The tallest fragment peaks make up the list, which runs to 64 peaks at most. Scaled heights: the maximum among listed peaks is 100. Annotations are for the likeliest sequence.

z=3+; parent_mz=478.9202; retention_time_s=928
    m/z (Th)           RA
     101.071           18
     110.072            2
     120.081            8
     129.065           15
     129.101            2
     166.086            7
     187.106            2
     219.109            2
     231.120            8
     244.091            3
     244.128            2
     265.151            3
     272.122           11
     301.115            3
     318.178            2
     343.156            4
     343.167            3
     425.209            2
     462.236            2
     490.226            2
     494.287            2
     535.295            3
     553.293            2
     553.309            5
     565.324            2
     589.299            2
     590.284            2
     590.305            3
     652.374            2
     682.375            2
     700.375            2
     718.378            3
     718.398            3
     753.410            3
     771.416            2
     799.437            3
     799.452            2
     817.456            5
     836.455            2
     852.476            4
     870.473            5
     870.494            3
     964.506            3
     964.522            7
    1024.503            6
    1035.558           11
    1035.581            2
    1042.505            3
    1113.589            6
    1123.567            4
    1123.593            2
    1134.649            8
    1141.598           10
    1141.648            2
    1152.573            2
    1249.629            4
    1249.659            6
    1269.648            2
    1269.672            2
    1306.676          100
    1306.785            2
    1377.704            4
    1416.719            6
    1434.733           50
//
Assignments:
y1 166.086
y2 265.151
y5 590.284
y6 718.398
y7 817.456
y8 964.522
y9 1035.558
y10 1134.649
y11 1249.659
y12 1306.676
y13 1377.704
b2 129.065
b4 301.115
b13 1269.648
y6-H2O 700.375
y7-H2O 799.452
b10-H2O 964.506
b12-H2O 1152.573
a2 101.071
precursor 1434.733
int AF 219.109
int AGD 244.091
int GDV 272.122
int VAF 318.178
int AGDV 343.156
int HSTV 425.209
imm. H 110.072
imm. F 120.081
Proposed peptide: GAGDVAFVKHSTVF, 0.99
Formula: C66H99N17O19; Calculated monoisotopic mass: 1433.7303 Da; Mass error: +5.9 ppm; Matched intensity: 71%; Cleavages seen: 11 of 13; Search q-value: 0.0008; Measured neutral mass: 1433.739 Da

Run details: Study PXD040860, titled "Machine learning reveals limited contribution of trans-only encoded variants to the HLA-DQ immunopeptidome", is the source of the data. The sample was sourced from Homo sapiens. HLA-DQ-bound peptides were purified with an HLA-DQ-specific antibody from 16 HLA-homozygous B lymphoblastoid cell lines covering 14 frequent HLA-DQ molecules. The data were used to train and evaluate a peptide presentation predictor and to test whether trans-only HLA-DQ alpha/beta variants contribute to the HLA-DQ immunopeptidome. Each cell line's eluate was fractionated by reversed-phase HPLC, and each fraction was run separately. The sample: run type: fraction series; strain: IHW09061; material: HLA-homozygous B lymphoblastoid cells; medium: RPMI with 15% fetal bovine serum and sodium pyruvate; extract: HLA-DQ-bound peptides (SPVL3 antibody affinity eluate); fraction: RP-HPLC fraction 21. The spectra come from peptides that were not subjected to protease digestion. What were the spectra measured on? TripleTOF 5600.